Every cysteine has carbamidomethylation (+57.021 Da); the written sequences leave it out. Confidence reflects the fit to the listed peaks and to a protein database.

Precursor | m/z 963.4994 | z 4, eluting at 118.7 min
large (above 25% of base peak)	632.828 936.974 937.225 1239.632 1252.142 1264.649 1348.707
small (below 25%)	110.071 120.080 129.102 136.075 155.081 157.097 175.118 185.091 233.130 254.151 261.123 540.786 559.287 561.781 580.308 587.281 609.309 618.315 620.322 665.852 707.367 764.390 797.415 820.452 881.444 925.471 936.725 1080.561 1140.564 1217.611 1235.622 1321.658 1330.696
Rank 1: SPPLGGAPSPSSLSLPPSTGFPLQASGVPSPYLSSLASSR
Conf.: high, 90%
Also possible: none
Molecular formula: C172H272N44O56 | Precursor error: -2.7 ppm | Matched intensity: 59% | Species: Homo sapiens | Precursor neutral mass: 3849.968 Da | Residues whose order the peaks leave open: S1-P2, P3-A7, P8-S9, P10-S14, P16-V28, P29-S30, P31-Y32, S34-S39
Assigned peaks: 120.080: immonium F, 136.075: immonium Y, 157.097: a2, 175.118: y1, 185.091: b2, 254.151: a3, 261.123: int(PY), 540.786: y10(2+), 580.308: b7, 587.281: int(PPSTGF), 632.828: y12(2+), 707.367: y7, 764.390: b9, 820.452: y8, 1080.561: y10, 1217.611: b14-H2O, 1235.622: b14, 1252.142: y25(2+), 1264.649: y12, 1330.696: b15-H2O, 1348.707: b15

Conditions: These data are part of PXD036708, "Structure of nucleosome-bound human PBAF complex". The sample analysed here came from Homo sapiens. Sample details: strain: Expi293F; material: purified recombinant PBAF complex bound to acetylated nucleosome; treatment: DSS cross-linking with ADP-BeF3. Proteolytic enzyme: trypsin. The mass spectrometer used was Q Exactive, with HCD as the fragmentation method.